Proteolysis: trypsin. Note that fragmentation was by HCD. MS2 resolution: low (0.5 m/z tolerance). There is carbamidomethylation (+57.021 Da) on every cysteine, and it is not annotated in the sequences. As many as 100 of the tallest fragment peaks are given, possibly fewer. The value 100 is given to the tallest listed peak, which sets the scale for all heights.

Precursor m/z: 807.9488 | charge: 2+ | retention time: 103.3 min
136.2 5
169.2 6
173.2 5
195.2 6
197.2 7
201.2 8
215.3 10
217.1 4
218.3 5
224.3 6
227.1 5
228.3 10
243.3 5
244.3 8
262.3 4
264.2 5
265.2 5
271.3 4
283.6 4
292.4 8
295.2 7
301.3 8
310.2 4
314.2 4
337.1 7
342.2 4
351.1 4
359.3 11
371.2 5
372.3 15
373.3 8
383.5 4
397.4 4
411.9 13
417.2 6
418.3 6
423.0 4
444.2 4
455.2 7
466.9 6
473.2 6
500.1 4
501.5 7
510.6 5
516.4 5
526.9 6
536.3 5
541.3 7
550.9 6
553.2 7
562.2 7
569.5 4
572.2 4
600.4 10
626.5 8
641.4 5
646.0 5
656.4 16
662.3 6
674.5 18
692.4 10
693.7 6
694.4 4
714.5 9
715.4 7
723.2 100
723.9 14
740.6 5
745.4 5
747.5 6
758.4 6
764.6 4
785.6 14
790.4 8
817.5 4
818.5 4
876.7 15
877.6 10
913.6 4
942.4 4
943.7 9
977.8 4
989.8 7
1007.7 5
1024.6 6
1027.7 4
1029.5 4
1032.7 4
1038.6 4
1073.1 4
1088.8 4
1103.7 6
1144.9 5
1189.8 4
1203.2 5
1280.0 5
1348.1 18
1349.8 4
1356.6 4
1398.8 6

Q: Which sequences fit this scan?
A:
- GLPPFNIYLVEAGPK 0.99

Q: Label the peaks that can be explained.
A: {"imm(Y)": 136.2, "y2": 244.3, "y3": 301.3, "y4": 372.3, "y5": 501.5, "y6": 600.4, "b6": 626.5, "y12++": 674.5, "y13++": 723.2, "y8": 876.7, "y8 isotope": 877.6, "y9": 989.8, "y10": 1103.7, "y12": 1348.1}

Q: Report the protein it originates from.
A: NADH dehydrogenase II (DR_0950, Q9RVS2), residues 173 to 187.

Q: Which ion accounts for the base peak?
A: The peak at m/z 723.2 is assigned to y13++, which represents the last 13 residues (PPFNIYLVEAGPK), charge 2+.